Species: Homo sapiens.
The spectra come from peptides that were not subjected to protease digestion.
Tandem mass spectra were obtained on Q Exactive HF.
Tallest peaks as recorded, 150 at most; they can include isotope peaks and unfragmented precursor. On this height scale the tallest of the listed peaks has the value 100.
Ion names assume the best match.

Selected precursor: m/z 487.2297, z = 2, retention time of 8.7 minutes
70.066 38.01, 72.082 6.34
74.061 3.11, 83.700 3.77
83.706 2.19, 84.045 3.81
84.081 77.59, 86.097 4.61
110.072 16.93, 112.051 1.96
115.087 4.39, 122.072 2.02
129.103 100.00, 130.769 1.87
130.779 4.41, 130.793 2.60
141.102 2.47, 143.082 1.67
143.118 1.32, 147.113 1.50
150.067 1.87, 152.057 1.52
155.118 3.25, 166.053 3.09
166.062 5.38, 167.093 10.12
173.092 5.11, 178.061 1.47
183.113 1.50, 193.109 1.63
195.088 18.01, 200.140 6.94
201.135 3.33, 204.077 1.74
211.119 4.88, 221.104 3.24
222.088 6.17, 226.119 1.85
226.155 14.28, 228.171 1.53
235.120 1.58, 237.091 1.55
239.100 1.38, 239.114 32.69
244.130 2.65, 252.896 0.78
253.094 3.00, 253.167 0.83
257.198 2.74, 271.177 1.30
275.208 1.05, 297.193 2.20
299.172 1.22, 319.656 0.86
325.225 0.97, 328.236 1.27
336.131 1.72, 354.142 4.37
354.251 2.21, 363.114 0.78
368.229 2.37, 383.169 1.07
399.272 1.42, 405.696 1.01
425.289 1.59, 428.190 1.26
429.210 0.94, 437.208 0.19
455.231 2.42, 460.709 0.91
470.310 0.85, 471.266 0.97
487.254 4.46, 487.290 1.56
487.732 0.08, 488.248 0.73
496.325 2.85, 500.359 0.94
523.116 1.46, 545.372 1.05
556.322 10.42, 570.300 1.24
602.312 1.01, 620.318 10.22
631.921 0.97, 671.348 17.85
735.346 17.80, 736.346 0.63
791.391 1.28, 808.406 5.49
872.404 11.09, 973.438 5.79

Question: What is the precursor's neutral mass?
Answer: By the relation M = (m/z − 1.00728) × 2, M is 972.445 Da.

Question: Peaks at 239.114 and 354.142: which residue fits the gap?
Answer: The interval measures 115.028 and matches aspartate (D), residue mass 115.027.

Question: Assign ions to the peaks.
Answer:
166.053 → y1+
237.091 → y2+
620.318 → y6+
735.346 → y7+
872.404 → y8+
239.114 → b2+
354.142 → b3+
319.656 → b6++
808.406 → b8+
173.092 → y2-CH4SO+
556.322 → y6-CH4SO+
671.348 → y7-CH4SO+
428.190 → y8-NH3++
221.104 → b2-H2O+
336.131 → b3-H2O+
74.061 → a1+
211.119 → a2+
455.231 → prec-CH4SO++
72.082 → V immonium
110.072 → H immonium
736.346 → y7+ isotope

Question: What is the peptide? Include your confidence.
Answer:
#1 THDGARVAM(+15.99) (confidence 99%)